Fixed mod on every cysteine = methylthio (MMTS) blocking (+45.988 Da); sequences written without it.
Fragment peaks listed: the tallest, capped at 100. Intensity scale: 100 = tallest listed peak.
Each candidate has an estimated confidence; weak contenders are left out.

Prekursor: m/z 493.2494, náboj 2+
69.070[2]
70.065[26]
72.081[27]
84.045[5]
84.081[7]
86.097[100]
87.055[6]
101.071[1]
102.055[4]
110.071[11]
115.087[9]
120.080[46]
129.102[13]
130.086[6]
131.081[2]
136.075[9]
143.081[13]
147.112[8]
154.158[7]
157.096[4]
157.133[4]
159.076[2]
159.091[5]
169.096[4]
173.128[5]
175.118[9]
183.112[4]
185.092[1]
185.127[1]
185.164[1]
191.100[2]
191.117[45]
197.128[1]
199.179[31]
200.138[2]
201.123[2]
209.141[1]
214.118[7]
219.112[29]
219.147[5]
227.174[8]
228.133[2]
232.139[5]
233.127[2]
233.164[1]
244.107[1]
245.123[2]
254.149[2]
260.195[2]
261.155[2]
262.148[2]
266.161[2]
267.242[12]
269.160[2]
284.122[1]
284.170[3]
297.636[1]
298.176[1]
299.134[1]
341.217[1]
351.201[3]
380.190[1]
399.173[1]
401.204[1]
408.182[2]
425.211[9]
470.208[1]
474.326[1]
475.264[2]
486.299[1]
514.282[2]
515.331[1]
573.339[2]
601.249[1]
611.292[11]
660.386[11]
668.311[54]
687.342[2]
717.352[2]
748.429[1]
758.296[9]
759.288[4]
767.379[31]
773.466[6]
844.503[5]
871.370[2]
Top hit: AFVGWYSR, probability 99%
Modifications: none
Theoretical neutral mass: 984.4818 Da
Precursor error: +2.5 ppm
Share of listed intensity explained: 44%
Bonds covered: 6 of 7
Marked peaks: [(668.311, "y5"), (120.080, "imm. F"), (191.117, "a2"), (767.379, "y6"), (219.112, "b2"), (72.081, "imm. V"), (129.102, "int(VG-28)"), (611.292, "y4"), (425.211, "y3"), (136.075, "imm. Y"), (175.118, "y1"), (159.091, "imm. W"), (157.096, "int(VG)"), (408.182, "y3-17"), (245.123, "y2-17"), (262.148, "y2"), (297.636, "y4-17(2+)"), (244.107, "int(GW)")]

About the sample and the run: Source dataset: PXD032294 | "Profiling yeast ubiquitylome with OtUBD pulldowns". The sample was taken from Saccharomyces cerevisiae. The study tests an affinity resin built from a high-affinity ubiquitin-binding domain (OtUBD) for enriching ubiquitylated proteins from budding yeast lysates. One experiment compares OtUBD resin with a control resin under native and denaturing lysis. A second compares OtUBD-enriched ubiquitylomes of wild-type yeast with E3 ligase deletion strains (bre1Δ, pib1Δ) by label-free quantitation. Sample conditions: material: whole cell lysate, affinity pulldown eluate; medium: YPD; time: mid-exponential phase. Proteins were subjected to digestion with trypsin. The experiment used Q Exactive as its mass spectrometer.